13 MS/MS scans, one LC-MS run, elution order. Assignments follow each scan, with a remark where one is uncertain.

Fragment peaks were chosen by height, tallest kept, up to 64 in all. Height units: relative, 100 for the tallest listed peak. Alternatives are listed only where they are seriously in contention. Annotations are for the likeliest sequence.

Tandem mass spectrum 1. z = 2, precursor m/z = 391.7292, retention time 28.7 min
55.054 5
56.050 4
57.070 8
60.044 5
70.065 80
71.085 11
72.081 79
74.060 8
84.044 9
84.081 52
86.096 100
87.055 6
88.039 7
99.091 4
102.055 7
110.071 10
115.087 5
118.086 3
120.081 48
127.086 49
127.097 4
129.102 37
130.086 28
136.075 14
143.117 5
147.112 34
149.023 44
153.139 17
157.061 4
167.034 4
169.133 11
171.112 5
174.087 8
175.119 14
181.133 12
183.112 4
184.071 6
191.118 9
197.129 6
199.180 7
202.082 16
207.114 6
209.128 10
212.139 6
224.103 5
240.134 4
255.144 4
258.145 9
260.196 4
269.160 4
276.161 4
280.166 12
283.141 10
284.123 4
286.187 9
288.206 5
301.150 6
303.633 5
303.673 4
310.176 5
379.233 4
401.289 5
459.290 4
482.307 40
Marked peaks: none
Ranked matches: unidentified

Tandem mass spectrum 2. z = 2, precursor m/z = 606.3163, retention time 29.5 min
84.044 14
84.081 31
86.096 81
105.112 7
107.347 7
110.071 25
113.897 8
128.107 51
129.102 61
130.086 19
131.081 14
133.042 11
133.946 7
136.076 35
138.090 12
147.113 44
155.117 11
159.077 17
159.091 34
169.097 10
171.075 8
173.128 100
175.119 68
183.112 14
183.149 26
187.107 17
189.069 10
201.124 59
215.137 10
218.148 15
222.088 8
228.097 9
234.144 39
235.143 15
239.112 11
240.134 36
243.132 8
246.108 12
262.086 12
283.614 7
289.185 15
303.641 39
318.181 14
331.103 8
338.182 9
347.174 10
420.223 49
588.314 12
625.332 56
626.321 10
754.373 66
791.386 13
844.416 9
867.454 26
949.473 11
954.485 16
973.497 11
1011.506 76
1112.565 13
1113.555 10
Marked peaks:
- y1+ +R, 175.119
- y2+ +Y, 338.182
- y4+ +TK[Carboxymethyl], 625.332
- y5+ +E, 754.373
- y6+ +L, 867.454
- y7+ +S, 954.485
- y8+ +G, 1011.506
- y9+ +T, 1112.565
- b2+ +VT, 201.124
- b2-H2O+, 183.112
- b3-H2O+, 240.134
- a2+, 173.128
- internal TG-CO, 131.081
- internal TG, 159.077
- internal LE-CO, 215.137
- internal TGS-H2O, 228.097
- internal LE, 243.132
- internal TGS, 246.108
- imm E-H2O, 84.044
- imm L/I, 86.096
- imm Y, 136.076
Ranked matches: {"VTGSLETK[Carboxymethyl]YR": 0.75, "something unlisted": 0.25}

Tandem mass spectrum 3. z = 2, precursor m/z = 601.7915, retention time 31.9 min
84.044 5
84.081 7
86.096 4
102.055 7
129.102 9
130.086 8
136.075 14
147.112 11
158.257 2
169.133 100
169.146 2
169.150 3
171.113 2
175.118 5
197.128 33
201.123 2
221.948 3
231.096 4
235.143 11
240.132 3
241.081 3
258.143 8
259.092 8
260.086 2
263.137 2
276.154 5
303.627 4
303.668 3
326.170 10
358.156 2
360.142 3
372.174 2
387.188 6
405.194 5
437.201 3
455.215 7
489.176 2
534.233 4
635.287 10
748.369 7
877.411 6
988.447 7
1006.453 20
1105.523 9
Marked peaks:
- y1+ +K, 147.112
- y2+ +E, 276.154
- y3+ +E, 405.194
- y5+ +TE, 635.287
- y6+ +L, 748.369
- y7+ +E, 877.411
- y8+ +E, 1006.453
- y9+ +V, 1105.523
- b2+ +PV, 197.128
- b3+ +E, 326.170
- b4+ +E, 455.215
- y1-H2O+, 129.102
- y1-NH3+, 130.086
- y2-H2O+, 258.143
- y3-H2O+, 387.188
- y8-H2O+, 988.447
- b4-H2O+, 437.201
- a2+, 169.133
- internal TE, 231.096
- internal EE-H2O, 241.081
- internal EE, 259.092
- internal TEE, 360.142
- internal EEL, 372.174
- imm E-H2O, 84.044
- imm K-NH3, 84.081
- imm L/I, 86.096
- imm E, 102.055
Ranked matches: {"PVEELTEEEK": 0.99}

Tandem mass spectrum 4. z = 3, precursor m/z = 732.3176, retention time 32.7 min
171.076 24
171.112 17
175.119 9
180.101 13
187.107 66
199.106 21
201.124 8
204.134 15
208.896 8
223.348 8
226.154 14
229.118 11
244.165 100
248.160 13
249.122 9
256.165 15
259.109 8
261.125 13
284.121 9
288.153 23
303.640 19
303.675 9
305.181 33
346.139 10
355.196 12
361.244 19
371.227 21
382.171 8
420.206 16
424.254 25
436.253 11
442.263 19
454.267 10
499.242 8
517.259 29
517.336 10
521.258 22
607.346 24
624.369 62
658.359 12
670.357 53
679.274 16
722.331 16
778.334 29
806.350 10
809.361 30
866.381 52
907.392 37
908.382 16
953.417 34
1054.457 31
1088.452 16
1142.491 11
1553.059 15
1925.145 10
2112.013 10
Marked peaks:
- y2+ +GK, 204.134
- y3+ +T, 305.181
- y4+ +D, 420.206
- y5+ +T, 521.258
- y7+ +SN, 722.331
- y8+ +S, 809.361
- y9+ +G, 866.381
- y10+ +S, 953.417
- b2+ +TK[Carboxymethyl], 288.153
- b6+, 679.274
- b7+ +V, 778.334
- b8+ +E, 907.392
- b9+ +F, 1054.457
- y2-NH3+, 187.107
- b4-H2O++, 259.109
Ranked matches: {"TK[Carboxymethyl]SC[Carbamidomethyl]SGVEFSTSGSSNTDTGK": 0.75, "something unlisted": 0.25}

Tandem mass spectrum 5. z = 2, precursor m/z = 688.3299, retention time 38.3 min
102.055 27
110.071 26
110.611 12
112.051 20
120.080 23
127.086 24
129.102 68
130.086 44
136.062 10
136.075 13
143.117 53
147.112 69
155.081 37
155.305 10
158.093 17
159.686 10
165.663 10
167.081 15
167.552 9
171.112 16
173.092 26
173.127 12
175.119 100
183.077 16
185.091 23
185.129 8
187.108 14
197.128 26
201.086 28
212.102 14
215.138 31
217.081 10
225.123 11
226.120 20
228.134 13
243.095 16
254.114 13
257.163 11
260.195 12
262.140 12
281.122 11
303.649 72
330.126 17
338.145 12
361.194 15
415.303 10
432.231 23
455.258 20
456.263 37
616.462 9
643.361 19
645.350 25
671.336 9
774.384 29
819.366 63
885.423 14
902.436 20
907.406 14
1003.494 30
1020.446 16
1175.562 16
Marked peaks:
- y1+ +R, 175.119
- y2+ +W, 361.194
- y3+ +A, 432.231
- y5+ +NV, 645.350
- y6+ +E, 774.384
- y7+ +Q, 902.436
- y8+ +T, 1003.494
- y10+ +AT, 1175.562
- b2+ +EA, 201.086
- y1-NH3+, 158.093
- y7-NH3+, 885.423
- b2-H2O+, 183.077
- b3-H2O+, 254.114
- a1+, 102.055
- a2+, 173.092
Ranked matches: {"EAATTQENVAWR": 0.99}

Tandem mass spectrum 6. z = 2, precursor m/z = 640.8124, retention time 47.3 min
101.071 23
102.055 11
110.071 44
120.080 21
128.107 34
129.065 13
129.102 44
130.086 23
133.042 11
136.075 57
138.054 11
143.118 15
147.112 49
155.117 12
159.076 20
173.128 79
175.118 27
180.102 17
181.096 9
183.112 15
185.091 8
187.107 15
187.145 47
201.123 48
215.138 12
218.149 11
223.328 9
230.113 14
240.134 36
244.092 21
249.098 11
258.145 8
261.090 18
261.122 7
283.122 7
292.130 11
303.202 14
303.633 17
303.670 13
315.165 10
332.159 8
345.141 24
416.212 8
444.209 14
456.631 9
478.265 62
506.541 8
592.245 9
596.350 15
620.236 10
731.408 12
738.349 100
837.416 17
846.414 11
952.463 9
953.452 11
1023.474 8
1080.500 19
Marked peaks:
- y1+ +K, 147.112
- y2+ +A, 218.149
- y4+ +PY, 478.265
- y6+ +P[Oxidation]M[Oxidation], 738.349
- y7+ +V, 837.416
- y9+ +AD, 1023.474
- y10+ +G, 1080.500
- b2+ +VT, 201.123
- b3+ +G, 258.145
- b5+ +AD, 444.209
- y1-H2O+, 129.102
- y1-NH3+, 130.086
- b2-H2O+, 183.112
- b3-H2O+, 240.134
- a2+, 173.128
- a5+, 416.212
- internal GA-CO, 101.071
- internal GA, 129.065
- internal TG, 159.076
- internal TGA, 230.113
- internal GAD, 244.092
- internal P[Oxidation]M[Oxidation], 261.090
- internal PY, 261.122
- internal PYA, 332.159
- internal TGAD, 345.141
- internal P[Oxidation]M[Oxidation]PYA, 592.245
- imm Y, 136.075
Ranked matches: {"VTGADVP[Oxidation]M[Oxidation]PYAK": 0.75, "something unlisted": 0.25}

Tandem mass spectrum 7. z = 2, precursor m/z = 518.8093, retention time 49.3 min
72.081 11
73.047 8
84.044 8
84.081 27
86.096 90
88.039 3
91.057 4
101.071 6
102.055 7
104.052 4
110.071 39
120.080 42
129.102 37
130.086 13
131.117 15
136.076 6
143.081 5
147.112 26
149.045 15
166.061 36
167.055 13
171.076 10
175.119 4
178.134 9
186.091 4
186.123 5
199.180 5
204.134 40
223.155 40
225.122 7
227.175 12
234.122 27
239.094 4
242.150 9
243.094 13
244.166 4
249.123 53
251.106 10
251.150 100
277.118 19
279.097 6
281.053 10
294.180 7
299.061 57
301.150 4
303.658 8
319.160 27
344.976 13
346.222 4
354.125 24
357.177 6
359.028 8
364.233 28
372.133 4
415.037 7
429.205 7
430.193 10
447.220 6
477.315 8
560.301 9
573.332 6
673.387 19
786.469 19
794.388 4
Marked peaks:
- y1+ +K, 147.112
- y2+ +G, 204.134
- y3+ +N[Deamidated], 319.160
- y4+ +Q, 447.220
- y5+ +L, 560.301
- y6+ +L, 673.387
- y7+ +I, 786.469
- b2+ +LH, 251.150
- b3+ +I, 364.233
- b4+ +L, 477.315
- y1-H2O+, 129.102
- y1-NH3+, 130.086
- y2-H2O+, 186.123
- y3-H2O+, 301.150
- y4-H2O+, 429.205
- y4-NH3+, 430.193
- b3-H2O+, 346.222
- a2+, 223.155
- internal IL-CO, 199.180
- internal IL, 227.175
- internal LQ, 242.150
- internal LQN[Deamidated], 357.177
- imm Q-NH3, 84.044
- imm K-NH3, 84.081
- imm L/I, 86.096
- imm Q, 101.071
- imm H, 110.071
Ranked matches: {"LHILLQN[Deamidated]GK": 0.99}

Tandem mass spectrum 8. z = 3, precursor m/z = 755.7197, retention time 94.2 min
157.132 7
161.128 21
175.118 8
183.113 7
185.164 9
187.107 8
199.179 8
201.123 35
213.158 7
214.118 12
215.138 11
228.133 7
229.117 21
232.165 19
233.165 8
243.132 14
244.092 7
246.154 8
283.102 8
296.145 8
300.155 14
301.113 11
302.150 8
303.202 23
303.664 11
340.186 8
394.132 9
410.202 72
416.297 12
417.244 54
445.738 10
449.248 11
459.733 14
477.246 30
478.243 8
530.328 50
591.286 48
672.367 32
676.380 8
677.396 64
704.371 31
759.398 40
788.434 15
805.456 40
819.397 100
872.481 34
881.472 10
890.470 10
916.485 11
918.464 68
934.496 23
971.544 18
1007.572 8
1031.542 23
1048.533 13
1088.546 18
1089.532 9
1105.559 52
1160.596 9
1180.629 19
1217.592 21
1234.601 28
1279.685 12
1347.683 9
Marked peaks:
- y1+ +R, 175.118
- y9+, 1031.542
- y10+ +E, 1160.596
- y11+ +G, 1217.592
- y16++, 872.481
- b7+, 890.470
- b7++, 445.738
- b9+ +AS, 1048.533
- b10+ +G, 1105.559
- b11+ +E, 1234.601
- b2-H3PO4+, 183.113
- b6-H2O+, 759.398
- b10-H3PO4+, 1007.572
- b10-NH3+, 1088.546
Ranked matches: {"S[Phospho]IQLRVLASGEAANKEETIR": 0.35, "something unlisted": 0.65}

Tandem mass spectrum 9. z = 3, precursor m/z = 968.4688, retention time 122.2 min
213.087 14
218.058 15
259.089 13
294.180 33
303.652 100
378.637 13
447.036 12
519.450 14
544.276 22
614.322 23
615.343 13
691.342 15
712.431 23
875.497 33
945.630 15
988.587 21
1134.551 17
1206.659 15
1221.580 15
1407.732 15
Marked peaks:
- y2+ +FK, 294.180
- y4+ +SY, 544.276
- y5+ +F, 691.342
- y9+, 1134.551
- y10+ +S, 1221.580
- b6+, 712.431
- b7+ +Y, 875.497
- b8+ +I, 988.587
- internal C[Carbamidomethyl]G, 218.058
Ranked matches: {"VRLETIYIC[Carbamidomethyl]GVDEMSTQDVFSYFK isolated at M+3": 0.90}

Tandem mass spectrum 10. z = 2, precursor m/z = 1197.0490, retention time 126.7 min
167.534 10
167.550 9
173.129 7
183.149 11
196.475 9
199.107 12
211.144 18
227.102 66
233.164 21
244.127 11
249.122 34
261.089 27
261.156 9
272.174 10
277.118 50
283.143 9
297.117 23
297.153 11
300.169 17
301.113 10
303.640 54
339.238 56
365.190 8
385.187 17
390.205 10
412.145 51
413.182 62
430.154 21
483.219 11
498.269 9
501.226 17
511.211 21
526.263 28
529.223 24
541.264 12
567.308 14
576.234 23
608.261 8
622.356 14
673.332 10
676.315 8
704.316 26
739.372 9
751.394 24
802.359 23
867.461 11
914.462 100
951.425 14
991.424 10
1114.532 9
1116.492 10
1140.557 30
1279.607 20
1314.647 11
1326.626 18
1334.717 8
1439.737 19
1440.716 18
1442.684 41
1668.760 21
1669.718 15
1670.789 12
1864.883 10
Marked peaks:
- y7+, 951.425
- y15+, 1864.883
- b4+, 430.154
- b5+ +V, 529.223
- b7+ +PL, 739.372
- b8+ +K, 867.461
- b12+, 1279.607
- b13+ +Y, 1442.684
- b15+ +PE, 1668.760
- y2-H2O+, 261.089
- b3-H2O+, 297.117
- b4-H2O+, 412.145
- b5-H2O+, 511.211
- b6-H2O+, 608.261
- a5+, 501.226
- internal GQD, 301.113
- internal PLK, 339.238
- internal PEW, 413.182
- internal PEWL, 526.263
- internal PLKPDA, 622.356
- internal PEWLF, 673.332
Ranked matches: {"EGQDVPLKPDAEYPEWLFEM": 0.90}

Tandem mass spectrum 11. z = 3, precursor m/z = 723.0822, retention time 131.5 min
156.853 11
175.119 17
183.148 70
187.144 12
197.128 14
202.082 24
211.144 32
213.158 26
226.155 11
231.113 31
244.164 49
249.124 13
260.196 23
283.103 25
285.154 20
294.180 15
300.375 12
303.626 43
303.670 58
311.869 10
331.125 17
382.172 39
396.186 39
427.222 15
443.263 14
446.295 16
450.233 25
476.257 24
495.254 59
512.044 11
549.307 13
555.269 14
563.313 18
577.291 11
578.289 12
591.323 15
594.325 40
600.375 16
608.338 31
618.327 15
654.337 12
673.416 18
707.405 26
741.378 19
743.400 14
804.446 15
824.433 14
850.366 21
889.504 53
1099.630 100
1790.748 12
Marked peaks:
- y2+ +IK, 260.196
- y4+ +SV, 446.295
- y6+ +QV, 673.416
- y10+, 1099.630
- b3+ +LNG, 285.154
- b4+ +Q[Ammonia-loss], 396.186
- b5+ +V, 495.254
- b6+ +L, 608.338
- b7+ +V, 707.405
- internal NGQ[Ammonia-loss], 283.103
- internal NGQ[Ammonia-loss]V, 382.172
Ranked matches: {"LNGQ[Ammonia-loss]VLVFTLPLTDQVSVIK": 0.60, "LN[Ammonia-loss]GQVLVFTLPLTDQVSVIK": 0.10, "something unlisted": 0.30}
The fragments leave the site open.

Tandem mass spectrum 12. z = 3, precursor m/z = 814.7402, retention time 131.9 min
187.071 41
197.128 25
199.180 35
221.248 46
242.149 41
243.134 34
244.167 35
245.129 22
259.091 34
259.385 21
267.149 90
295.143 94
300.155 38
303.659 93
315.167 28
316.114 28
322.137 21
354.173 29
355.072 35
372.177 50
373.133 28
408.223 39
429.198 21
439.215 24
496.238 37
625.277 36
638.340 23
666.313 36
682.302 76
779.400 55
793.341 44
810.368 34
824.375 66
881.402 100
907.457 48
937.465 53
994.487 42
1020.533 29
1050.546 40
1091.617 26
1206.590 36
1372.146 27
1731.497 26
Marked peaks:
- y3+ +YEK[Carbamidomethyl], 496.238
- y4+ +E, 625.277
- y5+ +G, 682.302
- y6+ +Q, 810.368
- y7+ +A, 881.402
- y8+ +L, 994.487
- b2+ +FF, 295.143
- b3+ +L, 408.223
- b5+ +EE, 666.313
- b6+ +I, 779.400
- b7+ +Q, 907.457
- b8+ +L, 1020.533
- b10+ +GE, 1206.590
- y2-H2O+, 315.167
- y6-NH3+, 793.341
- a2+, 267.149
- internal GE, 187.071
- internal IQ, 242.149
- internal LE, 243.134
- internal EE, 259.091
- internal LGE, 300.155
- internal GEE, 316.114
- internal LEE, 372.177
- internal LGEE, 429.198
Ranked matches: {"FFLEEIQLGEELLAQGEYEK[Carbamidomethyl]": 0.55, "FFLEEIQLGEELLAQGEYE[Carbamidomethyl]K": 0.20, "something unlisted": 0.25}
The fragments leave the site open.

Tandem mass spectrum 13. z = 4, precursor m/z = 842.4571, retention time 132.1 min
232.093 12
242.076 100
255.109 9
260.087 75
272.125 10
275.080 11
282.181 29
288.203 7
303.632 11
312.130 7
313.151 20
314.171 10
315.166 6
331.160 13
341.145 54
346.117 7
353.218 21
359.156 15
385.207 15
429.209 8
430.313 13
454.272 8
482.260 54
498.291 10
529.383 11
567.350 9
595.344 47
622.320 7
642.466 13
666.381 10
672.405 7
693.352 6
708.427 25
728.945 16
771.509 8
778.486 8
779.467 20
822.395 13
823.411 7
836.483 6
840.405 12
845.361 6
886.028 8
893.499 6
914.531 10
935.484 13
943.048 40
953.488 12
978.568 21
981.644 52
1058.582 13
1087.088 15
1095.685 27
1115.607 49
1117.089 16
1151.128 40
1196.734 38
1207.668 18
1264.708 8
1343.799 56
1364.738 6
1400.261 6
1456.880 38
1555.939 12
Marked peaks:
- y2+ +IR, 288.203
- y3+ +K[Methyl], 430.313
- y4+ +V, 529.383
- y5+ +I, 642.466
- y6+ +E, 771.509
- y8+ +PL, 981.644
- y9+ +N, 1095.685
- y10+ +T, 1196.734
- y11+ +F, 1343.799
- y11++, 672.405
- y12+ +I, 1456.880
- y12++, 728.945
- y13+ +V, 1555.939
- y13++, 778.486
- y15++ +SQ, 886.028
- y16++ +G, 914.531
- y17++ +G, 943.048
- y18++ +A, 978.568
- y19++ +C[Carbamidomethyl], 1058.582
- y20++ +G, 1087.088
- y21++ +G, 1115.607
- y22++ +A, 1151.128
- y23++ +L, 1207.668
- b3+ +DGS, 260.087
- b4+ +V, 359.156
- b9+, 840.405
- b10+ +I, 953.488
- b3-H2O+, 242.076
- b4-H2O+, 341.145
- b7-H2O+, 622.320
- b8-H2O+, 693.352
- b9-H2O+, 822.395
- b10-H2O+, 935.484
- a3+, 232.093
- a4+, 331.160
- internal AAE, 272.125
- internal GGC[Carbamidomethyl], 275.080
- internal PLA, 282.181
- internal TNP, 313.151
- internal AEI, 314.171
- internal SQV, 315.166
- internal AGGC[Carbamidomethyl], 346.117
- internal PLAA, 353.218
- internal LAAE, 385.207
- internal PLAAE, 482.260
- internal PLAAEI, 595.344
Ranked matches: {"DGSVPLAAEILAGGC[Carbamidomethyl]AGGSQVIFTNPLEIVK[Methyl]IR": 0.90}

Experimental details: Organisms in this study: Caenorhabditis elegans and Homo sapiens. Cleavage enzyme: trypsin. Fragmentation was carried out by HCD, with Q Exactive HF as the instrument.